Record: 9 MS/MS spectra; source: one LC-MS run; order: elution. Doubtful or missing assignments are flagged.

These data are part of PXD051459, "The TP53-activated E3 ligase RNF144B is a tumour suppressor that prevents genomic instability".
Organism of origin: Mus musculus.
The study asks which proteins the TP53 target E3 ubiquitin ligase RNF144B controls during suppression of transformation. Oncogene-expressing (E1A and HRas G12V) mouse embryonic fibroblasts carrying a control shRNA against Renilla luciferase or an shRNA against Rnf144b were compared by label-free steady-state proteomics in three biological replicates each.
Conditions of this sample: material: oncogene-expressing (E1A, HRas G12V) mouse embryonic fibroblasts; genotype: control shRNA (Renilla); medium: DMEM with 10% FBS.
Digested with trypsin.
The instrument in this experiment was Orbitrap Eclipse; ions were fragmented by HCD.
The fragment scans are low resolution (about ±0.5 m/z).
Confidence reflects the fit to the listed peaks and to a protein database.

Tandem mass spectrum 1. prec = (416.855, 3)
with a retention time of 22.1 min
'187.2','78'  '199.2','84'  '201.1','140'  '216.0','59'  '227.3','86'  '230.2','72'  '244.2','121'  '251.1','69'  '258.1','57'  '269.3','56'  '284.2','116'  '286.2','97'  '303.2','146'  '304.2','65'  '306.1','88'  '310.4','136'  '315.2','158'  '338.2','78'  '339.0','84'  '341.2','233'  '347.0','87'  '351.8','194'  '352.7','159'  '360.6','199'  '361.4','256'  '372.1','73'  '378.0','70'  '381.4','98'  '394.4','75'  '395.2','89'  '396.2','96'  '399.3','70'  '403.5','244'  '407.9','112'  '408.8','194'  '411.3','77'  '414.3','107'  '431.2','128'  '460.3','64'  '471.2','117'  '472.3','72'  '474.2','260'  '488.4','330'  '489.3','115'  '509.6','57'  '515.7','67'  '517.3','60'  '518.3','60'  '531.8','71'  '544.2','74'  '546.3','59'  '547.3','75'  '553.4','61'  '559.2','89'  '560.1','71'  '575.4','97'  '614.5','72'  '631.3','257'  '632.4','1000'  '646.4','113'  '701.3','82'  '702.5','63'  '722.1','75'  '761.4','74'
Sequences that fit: {"WDADEDVDRK": 0.99}
Taxon: Mus musculus
Peak annotations:
- 284.2: b2-H2O
- 303.2: y2
- 381.4: y6²⁺
- 488.4: b4
- 489.3: b4 isotope
- 517.3: y4
- 531.8: y9²⁺
- 632.4: y5
- 761.4: y6

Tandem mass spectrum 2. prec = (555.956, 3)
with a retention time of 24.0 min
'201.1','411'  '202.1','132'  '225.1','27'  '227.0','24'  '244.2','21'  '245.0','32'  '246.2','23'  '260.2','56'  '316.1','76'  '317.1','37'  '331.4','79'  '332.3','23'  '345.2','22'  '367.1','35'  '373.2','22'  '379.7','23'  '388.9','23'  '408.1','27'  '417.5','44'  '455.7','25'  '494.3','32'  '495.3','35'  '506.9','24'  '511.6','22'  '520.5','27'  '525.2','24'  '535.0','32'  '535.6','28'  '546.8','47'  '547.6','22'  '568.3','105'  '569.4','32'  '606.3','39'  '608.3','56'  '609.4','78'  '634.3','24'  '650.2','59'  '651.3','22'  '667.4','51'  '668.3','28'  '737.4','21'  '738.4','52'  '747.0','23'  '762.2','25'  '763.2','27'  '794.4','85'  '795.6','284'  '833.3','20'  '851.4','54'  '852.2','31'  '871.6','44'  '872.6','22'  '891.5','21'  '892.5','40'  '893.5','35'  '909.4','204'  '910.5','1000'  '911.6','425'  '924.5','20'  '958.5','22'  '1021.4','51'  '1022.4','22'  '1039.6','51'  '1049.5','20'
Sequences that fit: {"EIC[+57.0215]TIQSSGGIM[+15.9949]LLK": 0.90}
Taxon: Mus musculus
Peak annotations:
- 260.2: y2
- 520.5: y4
- 1049.5: y10

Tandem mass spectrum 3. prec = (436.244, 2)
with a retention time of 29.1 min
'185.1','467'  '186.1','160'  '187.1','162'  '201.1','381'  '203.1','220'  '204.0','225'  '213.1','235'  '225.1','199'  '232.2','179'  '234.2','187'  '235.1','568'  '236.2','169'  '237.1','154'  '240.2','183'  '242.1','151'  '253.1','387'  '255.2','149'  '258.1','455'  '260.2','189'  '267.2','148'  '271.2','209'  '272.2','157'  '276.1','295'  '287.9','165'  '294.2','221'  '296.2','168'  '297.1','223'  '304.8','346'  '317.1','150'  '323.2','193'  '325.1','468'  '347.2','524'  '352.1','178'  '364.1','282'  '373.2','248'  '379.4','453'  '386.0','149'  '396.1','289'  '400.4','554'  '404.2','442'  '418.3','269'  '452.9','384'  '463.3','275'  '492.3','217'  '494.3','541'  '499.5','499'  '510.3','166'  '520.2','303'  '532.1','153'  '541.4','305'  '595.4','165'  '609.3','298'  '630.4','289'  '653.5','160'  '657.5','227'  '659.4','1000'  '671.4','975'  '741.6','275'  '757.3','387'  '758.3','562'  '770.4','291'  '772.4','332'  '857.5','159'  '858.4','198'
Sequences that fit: {"VLC[+57.0215]VGAPR": 0.80}
Peak annotations:
- 185.1: a2
- 213.1: b2
- 255.2: y2-NH3
- 373.2: b3
- 400.4: y4
- 499.5: y5
- 659.4: y6
- 772.4: y7

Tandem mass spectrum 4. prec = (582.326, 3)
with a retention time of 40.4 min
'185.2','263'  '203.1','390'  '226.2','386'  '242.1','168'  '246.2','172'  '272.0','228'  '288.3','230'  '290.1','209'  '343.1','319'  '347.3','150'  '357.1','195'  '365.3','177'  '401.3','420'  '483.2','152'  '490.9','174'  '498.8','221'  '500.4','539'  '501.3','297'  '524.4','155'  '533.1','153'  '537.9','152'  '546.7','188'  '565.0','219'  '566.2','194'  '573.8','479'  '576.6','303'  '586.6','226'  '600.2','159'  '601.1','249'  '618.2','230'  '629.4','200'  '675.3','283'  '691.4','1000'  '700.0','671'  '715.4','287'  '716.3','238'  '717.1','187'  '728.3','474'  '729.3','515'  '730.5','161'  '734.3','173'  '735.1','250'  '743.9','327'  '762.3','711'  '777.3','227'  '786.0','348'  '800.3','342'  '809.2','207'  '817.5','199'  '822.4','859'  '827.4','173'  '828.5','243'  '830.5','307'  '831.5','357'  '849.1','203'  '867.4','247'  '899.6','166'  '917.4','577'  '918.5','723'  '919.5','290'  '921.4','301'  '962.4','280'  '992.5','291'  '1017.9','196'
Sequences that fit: {"KLTQEQVSDSQVLIR isolated at M+1": 0.90}
Peak annotations:
- 242.1: b2
- 288.3: y2
- 343.1: b3
- 401.3: y3
- 500.4: y4
- 600.2: b5
- 715.4: y6
- 728.3: b6
- 729.3: b13²⁺
- 827.4: b7
- 830.5: y7
- 917.4: y8

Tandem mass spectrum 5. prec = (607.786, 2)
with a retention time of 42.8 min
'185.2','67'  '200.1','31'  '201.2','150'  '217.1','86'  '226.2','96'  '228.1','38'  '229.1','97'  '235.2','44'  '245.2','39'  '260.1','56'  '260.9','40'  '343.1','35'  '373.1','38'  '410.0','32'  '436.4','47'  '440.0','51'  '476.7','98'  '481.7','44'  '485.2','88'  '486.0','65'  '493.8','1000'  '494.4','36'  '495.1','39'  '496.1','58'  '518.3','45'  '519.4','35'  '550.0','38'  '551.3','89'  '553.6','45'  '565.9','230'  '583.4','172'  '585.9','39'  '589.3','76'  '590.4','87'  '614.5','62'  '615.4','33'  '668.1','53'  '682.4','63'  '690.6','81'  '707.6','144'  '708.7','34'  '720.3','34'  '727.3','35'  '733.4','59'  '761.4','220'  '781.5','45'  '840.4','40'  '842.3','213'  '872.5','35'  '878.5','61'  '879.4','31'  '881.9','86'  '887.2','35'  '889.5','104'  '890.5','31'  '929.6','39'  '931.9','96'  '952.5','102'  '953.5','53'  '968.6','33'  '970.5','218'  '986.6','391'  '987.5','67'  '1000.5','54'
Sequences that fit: {"LMQC[+57.0215]VSSFSR": 0.95}
Taxon: Mus musculus
Peak annotations:
- 217.1: a2
- 373.1: b3
- 551.3: y9²⁺
- 583.4: y5
- 682.4: y6
- 842.3: y7
- 952.5: y8-H2O
- 970.5: y8

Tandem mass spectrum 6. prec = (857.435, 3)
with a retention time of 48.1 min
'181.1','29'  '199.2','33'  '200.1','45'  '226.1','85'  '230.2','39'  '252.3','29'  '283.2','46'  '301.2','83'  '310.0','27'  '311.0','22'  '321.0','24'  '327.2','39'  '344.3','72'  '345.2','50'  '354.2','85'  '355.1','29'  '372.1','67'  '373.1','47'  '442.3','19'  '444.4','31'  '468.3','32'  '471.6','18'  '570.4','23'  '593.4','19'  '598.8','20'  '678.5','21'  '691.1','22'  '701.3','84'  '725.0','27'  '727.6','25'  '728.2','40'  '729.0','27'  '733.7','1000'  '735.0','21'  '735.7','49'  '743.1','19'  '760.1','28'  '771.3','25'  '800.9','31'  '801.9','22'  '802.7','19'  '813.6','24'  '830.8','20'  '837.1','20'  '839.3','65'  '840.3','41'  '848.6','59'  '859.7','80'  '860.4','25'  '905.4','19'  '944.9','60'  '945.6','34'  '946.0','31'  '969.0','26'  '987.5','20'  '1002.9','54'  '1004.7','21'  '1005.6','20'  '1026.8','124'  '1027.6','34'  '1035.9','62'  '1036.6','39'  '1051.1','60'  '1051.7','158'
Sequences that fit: none found

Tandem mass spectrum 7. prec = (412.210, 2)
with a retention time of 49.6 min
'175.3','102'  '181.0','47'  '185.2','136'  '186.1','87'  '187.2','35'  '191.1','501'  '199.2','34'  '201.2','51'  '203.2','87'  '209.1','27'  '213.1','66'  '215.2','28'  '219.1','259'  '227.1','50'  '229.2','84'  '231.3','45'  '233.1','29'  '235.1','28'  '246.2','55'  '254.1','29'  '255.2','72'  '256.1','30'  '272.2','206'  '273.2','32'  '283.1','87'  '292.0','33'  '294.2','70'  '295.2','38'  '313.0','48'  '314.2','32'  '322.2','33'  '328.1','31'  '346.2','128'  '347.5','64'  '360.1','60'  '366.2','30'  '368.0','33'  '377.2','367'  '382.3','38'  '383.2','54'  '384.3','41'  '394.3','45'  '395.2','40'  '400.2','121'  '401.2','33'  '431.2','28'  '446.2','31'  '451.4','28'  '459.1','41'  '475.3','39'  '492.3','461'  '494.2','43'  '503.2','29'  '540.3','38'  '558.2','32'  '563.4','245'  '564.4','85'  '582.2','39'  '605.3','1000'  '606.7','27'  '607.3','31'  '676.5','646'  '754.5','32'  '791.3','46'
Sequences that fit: {"FALDMAR": 0.95}
Taxon: Mus musculus
Peak annotations:
- 175.3: y1
- 191.1: a2
- 201.2: b2-H2O
- 219.1: b2
- 229.2: y2-NH3
- 246.2: y2
- 377.2: y3
- 492.3: y4
- 605.3: y5
- 676.5: y6

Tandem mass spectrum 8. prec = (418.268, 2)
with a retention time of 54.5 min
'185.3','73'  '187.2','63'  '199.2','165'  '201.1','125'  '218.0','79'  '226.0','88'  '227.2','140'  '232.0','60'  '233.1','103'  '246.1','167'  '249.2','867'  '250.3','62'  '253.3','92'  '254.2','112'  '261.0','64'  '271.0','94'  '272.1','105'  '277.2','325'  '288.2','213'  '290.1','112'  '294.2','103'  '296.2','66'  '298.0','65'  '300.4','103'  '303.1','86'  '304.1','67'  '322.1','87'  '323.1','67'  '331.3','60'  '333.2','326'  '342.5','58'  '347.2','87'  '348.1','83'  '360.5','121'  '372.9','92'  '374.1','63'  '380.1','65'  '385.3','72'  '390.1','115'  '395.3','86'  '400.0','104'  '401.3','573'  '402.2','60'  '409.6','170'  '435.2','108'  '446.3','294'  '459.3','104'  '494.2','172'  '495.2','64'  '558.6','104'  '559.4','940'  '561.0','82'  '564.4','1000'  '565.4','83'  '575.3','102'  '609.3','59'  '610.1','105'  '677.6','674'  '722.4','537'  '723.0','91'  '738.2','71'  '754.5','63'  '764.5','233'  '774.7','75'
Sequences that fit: {"LIYLVSK": 0.40}
Peak annotations:
- 199.2: a2
- 227.2: b2
- 333.2: y3
- 390.1: b3
- 446.3: y4
- 609.3: y5
- 722.4: y6

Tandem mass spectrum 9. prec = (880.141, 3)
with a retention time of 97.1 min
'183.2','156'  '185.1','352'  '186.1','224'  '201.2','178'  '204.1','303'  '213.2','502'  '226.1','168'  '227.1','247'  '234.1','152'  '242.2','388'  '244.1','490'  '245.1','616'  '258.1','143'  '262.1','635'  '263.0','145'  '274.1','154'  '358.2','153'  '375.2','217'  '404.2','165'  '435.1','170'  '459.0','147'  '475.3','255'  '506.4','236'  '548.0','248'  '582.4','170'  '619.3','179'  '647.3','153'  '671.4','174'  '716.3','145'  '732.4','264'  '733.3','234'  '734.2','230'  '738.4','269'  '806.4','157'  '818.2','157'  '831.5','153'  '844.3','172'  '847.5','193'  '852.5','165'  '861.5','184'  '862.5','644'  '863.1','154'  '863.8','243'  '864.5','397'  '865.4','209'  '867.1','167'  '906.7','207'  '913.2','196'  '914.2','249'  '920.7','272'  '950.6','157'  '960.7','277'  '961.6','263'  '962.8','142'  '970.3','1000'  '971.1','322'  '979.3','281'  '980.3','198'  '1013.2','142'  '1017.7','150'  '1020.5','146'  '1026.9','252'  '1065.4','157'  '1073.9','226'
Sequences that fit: {"IVTYAGELLLQGVHDDVDIVLLQD": 0.90}
Taxon: Mus musculus
Peak annotations:
- 185.1: a2
- 213.2: b2
- 245.1: y2-NH3
- 262.1: y2
- 358.2: y3-NH3
- 375.2: y3
- 716.3: b7-H2O
- 847.5: b8
- 863.1: b16²⁺
- 970.3: b18²⁺
- 1017.7: y18²⁺ or b19-H2O²⁺
- 1026.9: b19²⁺